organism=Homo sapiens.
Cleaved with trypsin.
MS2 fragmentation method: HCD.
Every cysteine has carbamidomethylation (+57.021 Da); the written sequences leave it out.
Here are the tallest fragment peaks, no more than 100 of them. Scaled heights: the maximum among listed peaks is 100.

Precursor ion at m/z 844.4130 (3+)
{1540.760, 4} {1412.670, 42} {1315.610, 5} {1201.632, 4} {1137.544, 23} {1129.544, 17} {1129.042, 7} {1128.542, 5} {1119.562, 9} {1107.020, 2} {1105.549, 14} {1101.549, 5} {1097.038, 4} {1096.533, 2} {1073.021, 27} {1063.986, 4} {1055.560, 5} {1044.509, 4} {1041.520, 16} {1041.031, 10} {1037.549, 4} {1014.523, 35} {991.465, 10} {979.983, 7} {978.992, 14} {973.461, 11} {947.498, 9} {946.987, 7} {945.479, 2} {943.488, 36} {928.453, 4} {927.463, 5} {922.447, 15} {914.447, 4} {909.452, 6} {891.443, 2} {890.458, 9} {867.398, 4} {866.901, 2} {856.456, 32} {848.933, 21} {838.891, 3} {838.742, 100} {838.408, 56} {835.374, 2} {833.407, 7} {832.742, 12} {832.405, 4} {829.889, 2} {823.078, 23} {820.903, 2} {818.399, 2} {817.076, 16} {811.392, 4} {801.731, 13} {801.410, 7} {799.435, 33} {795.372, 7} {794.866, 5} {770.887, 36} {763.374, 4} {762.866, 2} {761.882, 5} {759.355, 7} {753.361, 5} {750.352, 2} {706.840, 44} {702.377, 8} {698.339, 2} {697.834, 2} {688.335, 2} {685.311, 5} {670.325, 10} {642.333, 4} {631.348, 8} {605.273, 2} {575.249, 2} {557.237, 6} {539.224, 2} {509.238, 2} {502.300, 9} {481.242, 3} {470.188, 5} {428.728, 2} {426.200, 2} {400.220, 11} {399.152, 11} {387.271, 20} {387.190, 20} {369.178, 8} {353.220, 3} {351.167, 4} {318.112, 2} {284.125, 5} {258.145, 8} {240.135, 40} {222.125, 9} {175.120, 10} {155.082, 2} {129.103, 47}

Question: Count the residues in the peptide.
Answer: 24 residues in total.

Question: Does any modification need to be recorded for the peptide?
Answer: Yes. Modification(s): oxidation on M7.

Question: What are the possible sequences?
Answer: EKEGMLM[Oxidation]GVKPGEDASGPAEDLVR
Certainty: very strong, 99%
Next best: n/a

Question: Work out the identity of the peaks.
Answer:
precursor-NH3(3+)	838.742
precursor-H2O(3+)	838.408
y14(2+)	706.840
y14	1412.670
b2-H2O	240.135
y9	943.488
y15(2+)	770.887
y10	1014.523
y7	799.435
y8	856.456
y21(2+)	1073.021
y22(2+)	1137.544
precursor-CH4SO(3+)	823.078
y17(2+)	848.933
b3	387.190
y3	387.271
y11	1129.544
y18(2+)	922.447
y19(2+)	978.992
y22-CH4SO(2+)	1105.549
y7(2+)	400.220
internal PGED	399.152
b9-H2O	973.461
y1	175.120
b6-H2O	670.325
b9	991.465
y4	502.300
b10	1119.562
b2	258.145
b3-H2O	369.178
y6	702.377
y5	631.348
y19-CH4SO(2+)	946.987
y22-NH3(2+)	1129.042
b15(2+) 13C	795.372
b14(2+)	759.355
b5-H2O	557.237
internal PGE	284.125
b9-CH4SO	927.463
y13	1315.610
y15-H2O(2+)	761.882
b15(2+)	794.866
internal PGEDA	470.188
b10-CH4SO	1055.560
y22-H2O(2+)	1128.542
b10-H2O	1101.549
b17(2+) 13C	867.398
y20(2+)	1044.509
b21-H2O(2+)	1063.986
y15	1540.760
b14-H2O(2+)	750.352
b17(2+)	866.901
b4-H2O	426.200
y14-H2O(2+) 13C	698.339
b7	835.374
y8(2+)	428.728
internal PG	155.082
b5	575.249
internal EGM	318.112
y14-H2O(2+)	697.834
b6	688.335

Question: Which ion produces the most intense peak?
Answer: The peak at m/z 838.742 belongs to precursor-NH3(3+), i.e. the whole peptide after loss of ammonia.

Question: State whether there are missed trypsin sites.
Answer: Total missed: 1 (after K2).

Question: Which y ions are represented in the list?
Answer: y1, y3, y4, y5, y6, y7, y8, y9, y10, y11, y13, y14, y15, y17, y18, y19, y20, y21 and y22.

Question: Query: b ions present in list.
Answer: b2, b3, b5, b6, b7, b9, b10, b14, b15 and b17.